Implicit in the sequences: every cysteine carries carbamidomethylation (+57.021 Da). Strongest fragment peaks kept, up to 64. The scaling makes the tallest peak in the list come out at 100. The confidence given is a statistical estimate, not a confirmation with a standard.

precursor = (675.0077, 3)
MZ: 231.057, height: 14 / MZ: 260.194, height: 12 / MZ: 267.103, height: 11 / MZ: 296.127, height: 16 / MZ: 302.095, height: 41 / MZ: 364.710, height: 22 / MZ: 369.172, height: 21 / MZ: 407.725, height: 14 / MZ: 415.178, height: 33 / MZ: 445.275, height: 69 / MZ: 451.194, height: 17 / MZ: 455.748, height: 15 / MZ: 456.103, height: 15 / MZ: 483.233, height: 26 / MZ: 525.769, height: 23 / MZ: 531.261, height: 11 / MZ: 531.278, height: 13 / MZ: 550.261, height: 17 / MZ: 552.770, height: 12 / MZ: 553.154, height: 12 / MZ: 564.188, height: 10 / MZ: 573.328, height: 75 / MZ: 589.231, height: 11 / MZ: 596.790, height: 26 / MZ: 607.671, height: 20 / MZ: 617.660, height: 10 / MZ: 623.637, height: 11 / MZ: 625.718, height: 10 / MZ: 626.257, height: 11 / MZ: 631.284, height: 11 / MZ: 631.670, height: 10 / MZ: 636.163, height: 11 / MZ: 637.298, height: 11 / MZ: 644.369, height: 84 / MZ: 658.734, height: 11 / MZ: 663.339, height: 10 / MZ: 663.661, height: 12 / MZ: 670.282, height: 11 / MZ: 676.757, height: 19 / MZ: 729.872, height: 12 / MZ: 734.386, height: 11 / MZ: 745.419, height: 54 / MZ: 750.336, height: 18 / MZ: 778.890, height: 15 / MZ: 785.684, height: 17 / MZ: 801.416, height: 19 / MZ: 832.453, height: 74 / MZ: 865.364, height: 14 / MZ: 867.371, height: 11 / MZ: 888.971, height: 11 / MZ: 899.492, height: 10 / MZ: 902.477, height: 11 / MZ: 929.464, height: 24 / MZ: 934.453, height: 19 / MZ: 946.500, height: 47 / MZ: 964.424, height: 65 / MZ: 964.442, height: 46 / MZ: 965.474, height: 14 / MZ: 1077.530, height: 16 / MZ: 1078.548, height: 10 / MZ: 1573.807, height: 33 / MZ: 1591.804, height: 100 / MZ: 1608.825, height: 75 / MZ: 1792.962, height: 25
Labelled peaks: y2 +LK at 260.194, y4 +GQ at 445.275, y5 +Q at 573.328, y6 +A at 644.369, y7 +T at 745.419, y8 +S at 832.453, y9 +N at 946.500, y15 at 1608.825, y17 +AI at 1792.962, b2 +DD at 231.057, b3 +A at 302.095, b4 +I at 415.178, b7 +PHT at 750.336, b8 +D at 865.364, b9 +V at 964.442, b10 +L at 1077.530, y8-H2O++ at 407.725, y9-NH3 at 929.464, y15-NH3 at 1591.804, b6-H2O at 631.284, internal PHTD at 451.194, internal PHTDV at 550.261, internal PHTDVL at 663.339
Best hit: DDAIPHTDVLNSTAQGQLK [0.99]
Modifications: none; Molecular formula: C85H139N25O32; Monoisotopic mass: 2022.0018 Da; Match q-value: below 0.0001; Neutral mass: 2022.001 Da

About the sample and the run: The biological source of the sample is Caulobacter vibrioides NA1000. Sample conditions: strain: NA1000; medium: PYE. The digesting enzyme was trypsin. The instrument in this experiment was timsTOF Pro.